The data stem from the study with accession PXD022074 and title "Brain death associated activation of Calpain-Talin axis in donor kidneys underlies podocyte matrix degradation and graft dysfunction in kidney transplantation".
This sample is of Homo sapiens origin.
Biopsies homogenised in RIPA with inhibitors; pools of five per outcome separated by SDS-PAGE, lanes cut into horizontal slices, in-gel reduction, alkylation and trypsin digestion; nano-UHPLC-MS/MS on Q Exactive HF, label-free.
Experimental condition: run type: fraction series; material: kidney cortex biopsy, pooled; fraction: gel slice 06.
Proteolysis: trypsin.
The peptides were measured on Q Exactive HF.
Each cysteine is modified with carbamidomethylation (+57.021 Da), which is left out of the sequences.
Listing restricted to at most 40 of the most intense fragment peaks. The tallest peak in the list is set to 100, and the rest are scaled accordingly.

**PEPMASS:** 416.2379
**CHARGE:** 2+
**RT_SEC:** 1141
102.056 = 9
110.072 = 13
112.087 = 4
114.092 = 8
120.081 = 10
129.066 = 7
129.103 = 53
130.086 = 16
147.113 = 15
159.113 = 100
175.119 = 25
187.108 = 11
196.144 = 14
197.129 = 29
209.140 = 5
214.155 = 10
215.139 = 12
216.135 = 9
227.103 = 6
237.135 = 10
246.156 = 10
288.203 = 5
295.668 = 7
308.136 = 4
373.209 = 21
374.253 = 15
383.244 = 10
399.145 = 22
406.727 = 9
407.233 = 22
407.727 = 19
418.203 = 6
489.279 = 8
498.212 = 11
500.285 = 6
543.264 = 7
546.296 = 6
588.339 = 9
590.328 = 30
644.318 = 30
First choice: QITDKAR (near certain, 99%)
Mods: none | Share of listed intensity explained: 24% | Bond coverage: 5 of 6 | Protein: Splicing factor 3B subunit 1 (SF3B1, O75533) | Species: Homo sapiens | Order taken from the database: Q1-I2
Fragment matches:
m/z 112.087: Imm-R-NH3
m/z 175.119: y1
m/z 214.155: a2
m/z 246.156: y2
m/z 295.668: y5(2+)
m/z 374.253: y3
m/z 407.233: precursor-H2O(2+)
m/z 407.727: precursor-NH3(2+)
m/z 489.279: y4
m/z 590.328: y5